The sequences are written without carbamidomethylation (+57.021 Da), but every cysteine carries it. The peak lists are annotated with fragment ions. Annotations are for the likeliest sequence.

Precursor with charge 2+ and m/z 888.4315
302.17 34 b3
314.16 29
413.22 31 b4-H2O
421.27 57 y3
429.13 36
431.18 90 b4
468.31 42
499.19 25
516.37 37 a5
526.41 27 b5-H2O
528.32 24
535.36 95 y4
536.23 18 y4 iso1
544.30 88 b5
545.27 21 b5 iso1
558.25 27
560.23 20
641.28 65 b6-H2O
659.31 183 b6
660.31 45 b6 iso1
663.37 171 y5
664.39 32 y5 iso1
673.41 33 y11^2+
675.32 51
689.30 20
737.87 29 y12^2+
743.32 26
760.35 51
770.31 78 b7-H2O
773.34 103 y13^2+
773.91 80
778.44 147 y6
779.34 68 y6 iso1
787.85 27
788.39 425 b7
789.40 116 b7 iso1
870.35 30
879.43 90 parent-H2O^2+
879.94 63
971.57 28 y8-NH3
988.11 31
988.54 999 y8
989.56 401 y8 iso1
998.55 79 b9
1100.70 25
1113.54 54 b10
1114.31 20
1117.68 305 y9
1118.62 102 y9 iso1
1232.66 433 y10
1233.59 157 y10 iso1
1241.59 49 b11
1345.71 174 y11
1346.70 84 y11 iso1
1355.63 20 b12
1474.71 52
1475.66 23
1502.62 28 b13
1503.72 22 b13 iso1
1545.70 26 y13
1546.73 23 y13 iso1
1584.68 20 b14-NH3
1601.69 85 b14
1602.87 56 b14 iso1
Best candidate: MVAELDEPLDQNFVR
Confidence: firm
Also possible: none found
Bonds covered: 12 of 14; Source protein: magnesium chelatase (AB1Y20_016567, A0AB34ICV3); Protein positions: 1130-1144; Precursor neutral mass: 1774.848 Da; Residues whose order the peaks leave open: M1-V2, P8-L9

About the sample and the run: The sample was prepared from Prymnesium parvum. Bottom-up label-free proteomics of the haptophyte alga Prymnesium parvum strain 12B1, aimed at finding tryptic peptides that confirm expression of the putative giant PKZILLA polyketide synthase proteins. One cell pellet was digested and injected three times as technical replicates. Sample conditions: strain: 12B1; material: lyophilized cell pellet; extract: tryptic peptides (urea/SDS lysate). Protein digestion was performed with trypsin. Which instrument and fragmentation? Orbitrap Fusion and CID. Low-resolution MS/MS; allow 0.5 m/z on fragment masses.